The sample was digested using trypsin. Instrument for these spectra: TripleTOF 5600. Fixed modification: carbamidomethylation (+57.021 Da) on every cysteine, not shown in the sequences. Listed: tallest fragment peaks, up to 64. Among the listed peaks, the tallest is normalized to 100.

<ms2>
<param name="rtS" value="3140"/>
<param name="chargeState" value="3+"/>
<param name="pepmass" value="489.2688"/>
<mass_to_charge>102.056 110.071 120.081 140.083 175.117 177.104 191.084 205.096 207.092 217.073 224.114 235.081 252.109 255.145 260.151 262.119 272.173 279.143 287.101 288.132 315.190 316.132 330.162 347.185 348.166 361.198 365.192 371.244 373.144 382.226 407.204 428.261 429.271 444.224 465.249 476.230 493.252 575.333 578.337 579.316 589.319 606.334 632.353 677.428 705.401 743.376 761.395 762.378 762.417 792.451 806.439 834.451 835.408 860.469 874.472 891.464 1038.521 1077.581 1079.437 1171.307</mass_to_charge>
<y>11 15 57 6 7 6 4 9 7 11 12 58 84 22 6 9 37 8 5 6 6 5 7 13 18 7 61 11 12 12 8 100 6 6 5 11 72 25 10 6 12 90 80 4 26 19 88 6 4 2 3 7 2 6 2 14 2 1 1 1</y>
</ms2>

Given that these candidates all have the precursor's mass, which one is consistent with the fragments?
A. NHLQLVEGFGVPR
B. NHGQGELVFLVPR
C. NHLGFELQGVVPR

Selected: A, NHLQLVEGFGVPR. A count of matched b and y ions gives 16 for A, 5 for B and 5 for C.

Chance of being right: 99%
Annotated peaks: 175.12 (y1) | 272.17 (y2) | 371.24 (y3) | 428.26 (y4) | 575.33 (y5) | 632.35 (y6) | 761.40 (y7) | 860.47 (y8) | 252.11 (b2) | 365.19 (b3) | 493.25 (b4) | 606.33 (b5) | 705.40 (b6) | 834.45 (b7) | 891.46 (b8) | 1038.52 (b9) | 255.15 (y2-NH3) | 743.38 (y7-H2O) | 235.08 (b2-NH3) | 347.19 (b3-H2O) | 348.17 (b3-NH3) | 476.23 (b4-NH3) | 589.32 (b5-NH3) | 224.11 (a2) | 578.34 (a5) | 177.10 (int. GF-CO) | 205.10 (int. GF) | 262.12 (int. GFG) | 102.06 (E immonium) | 110.07 (H immonium) | 120.08 (F immonium)